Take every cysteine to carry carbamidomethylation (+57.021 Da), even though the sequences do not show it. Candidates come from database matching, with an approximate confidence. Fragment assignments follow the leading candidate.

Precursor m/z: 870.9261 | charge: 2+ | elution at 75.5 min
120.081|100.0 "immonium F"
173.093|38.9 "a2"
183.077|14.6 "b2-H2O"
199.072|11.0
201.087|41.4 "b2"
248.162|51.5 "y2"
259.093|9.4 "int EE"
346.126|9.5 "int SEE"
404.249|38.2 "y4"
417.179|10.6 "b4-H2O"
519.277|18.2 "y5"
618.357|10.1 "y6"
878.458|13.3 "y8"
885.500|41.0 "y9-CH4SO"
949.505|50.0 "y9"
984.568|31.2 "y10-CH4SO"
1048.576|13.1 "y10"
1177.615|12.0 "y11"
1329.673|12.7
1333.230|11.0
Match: EAFSEEVAM(+15.99)LVDGVTK
Estimated probability: 99%
Elemental formula: C75H121N17O28S
Calculated monoisotopic mass: 1739.8288 Da
Share of listed intensity explained: 94%
Cleavages seen: 9 of 15
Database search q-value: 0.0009

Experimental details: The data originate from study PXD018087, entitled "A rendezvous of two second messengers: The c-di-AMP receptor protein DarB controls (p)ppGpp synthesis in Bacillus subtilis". Origin (species): Bacillus subtilis subsp. subtilis str. 168. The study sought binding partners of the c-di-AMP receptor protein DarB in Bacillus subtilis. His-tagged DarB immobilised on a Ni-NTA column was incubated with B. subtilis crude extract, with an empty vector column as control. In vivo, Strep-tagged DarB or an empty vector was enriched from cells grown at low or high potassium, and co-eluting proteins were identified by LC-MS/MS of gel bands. The sample: strain: 168; material: affinity pull-down eluate; extract: SDS-PAGE gel band, in-gel trypsin digest. Digest: trypsin. Fragmentation = HCD.